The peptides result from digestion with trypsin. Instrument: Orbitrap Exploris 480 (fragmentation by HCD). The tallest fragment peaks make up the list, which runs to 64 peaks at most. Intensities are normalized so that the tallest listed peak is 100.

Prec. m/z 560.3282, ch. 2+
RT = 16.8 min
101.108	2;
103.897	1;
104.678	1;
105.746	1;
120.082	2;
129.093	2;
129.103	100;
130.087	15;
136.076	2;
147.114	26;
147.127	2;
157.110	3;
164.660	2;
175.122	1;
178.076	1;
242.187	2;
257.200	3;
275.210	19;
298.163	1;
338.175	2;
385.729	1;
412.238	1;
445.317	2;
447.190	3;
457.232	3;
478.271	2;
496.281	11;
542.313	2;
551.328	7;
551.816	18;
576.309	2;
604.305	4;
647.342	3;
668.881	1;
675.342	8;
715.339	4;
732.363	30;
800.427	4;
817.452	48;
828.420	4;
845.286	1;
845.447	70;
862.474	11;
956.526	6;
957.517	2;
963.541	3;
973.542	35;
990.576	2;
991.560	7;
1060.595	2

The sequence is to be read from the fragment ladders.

Precursor record: m/z 560.3282 | charge 2+ | neutral mass 1118.642 Da.

y series, C-terminal residue first, counted from water plus a proton (19.018):
y1 147.114: +128.096 = K
y2 275.210: +128.096 = K
y4 445.317: +170.107 = a gap that fits A + V, or G + L/I (order open)
y? 963.541: +518.224 = unidentified residues
Between the last y ion and the whole peptide (MH+): 156.11 = R

Reading from the N-terminal end, the b series starts at a proton (1.007):
b? 457.232: +456.225 = unidentified residues
b? 604.305: +147.073 = F
b? 675.342: +71.037 = A
b? 732.363: +57.021 = G
b? 845.447: +113.084 = L/I
b? 973.542: +128.095 = K
Delta mass, final b ion to full peptide (MH+ minus water): 128.10 = K

Joining the ladders at b 457.232 and y 963.541: 300.12 = a gap that fits H + Y, or N + W (order open)

These steps get as far as R(300.12 Da)FAGLKK, leaving the gaps open. Mass does not tell L from I, so L stands for either.

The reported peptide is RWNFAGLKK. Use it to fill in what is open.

WN weighs 300.122, for the gap of 300.12.
Calculated mass 1118.635 Da; observed 1118.642 Da.

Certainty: confident, 99%
Interpreted peaks: 101.11 [Imm-K], 120.08 [Imm-F], 129.10 [y1-H2O], 130.09 [y1-NH3], 147.11 [y1], 242.19 [internal LK], 257.20 [y2-H2O], 275.21 [y2], 338.18 [b5^2], 445.32 [y4], 457.23 [b3], 478.27 [b8-H2O^2], 551.33 [precursor-H2O^2], 551.82 [precursor-NH3^2], 576.31 [a4], 604.31 [b4], 647.34 [a5], 675.34 [b5], 715.34 [b6-NH3], 732.36 [b6], 817.45 [a7], 828.42 [b7-NH3], 845.45 [b7], 956.53 [b8-NH3], 963.54 [y8], 973.54 [b8]